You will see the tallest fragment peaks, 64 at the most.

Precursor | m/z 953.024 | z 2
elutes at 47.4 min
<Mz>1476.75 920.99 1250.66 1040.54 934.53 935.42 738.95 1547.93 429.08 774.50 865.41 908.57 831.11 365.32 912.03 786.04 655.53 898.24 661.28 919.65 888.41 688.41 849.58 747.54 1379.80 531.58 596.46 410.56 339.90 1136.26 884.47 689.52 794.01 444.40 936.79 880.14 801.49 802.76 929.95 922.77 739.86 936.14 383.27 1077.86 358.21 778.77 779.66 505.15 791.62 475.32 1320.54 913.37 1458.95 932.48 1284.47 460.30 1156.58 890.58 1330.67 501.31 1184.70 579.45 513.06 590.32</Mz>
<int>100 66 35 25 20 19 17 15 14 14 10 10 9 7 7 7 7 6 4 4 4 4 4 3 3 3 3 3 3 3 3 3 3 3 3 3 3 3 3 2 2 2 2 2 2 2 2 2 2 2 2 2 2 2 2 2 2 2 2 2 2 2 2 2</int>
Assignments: y7 = 747.54, y10 +PPV = 1040.54, y12 +PL = 1250.66, y13 +E = 1379.80, y14 +P = 1476.75, y14^2 = 738.95, y15 +A = 1547.93, y15^2 = 774.50, y16^2 +I = 831.11, b3 +M[Oxidation]PI = 358.21, b4 +A = 429.08, b8 = 865.41, a9 = 934.53
Possible identities:
  M[Oxidation]PIAPEPLPPVSEGLTLK (prob. 90%)
Formula: C87H145N19O26S | Theoretical neutral mass: 1904.0329 Da | Backbone bonds with an ion: 7 of 17 | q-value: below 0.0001 | Precursor neutral mass: 1904.033 Da | Residues whose order the peaks leave open: M1-P2, P7-L8, P9-V11, S12-K18

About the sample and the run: Origin (species): Verticillium longisporum. Cleaved with trypsin. Instrument and fragmentation method: LTQ Orbitrap Velos, CID. Fragment tolerance: 0.5 m/z.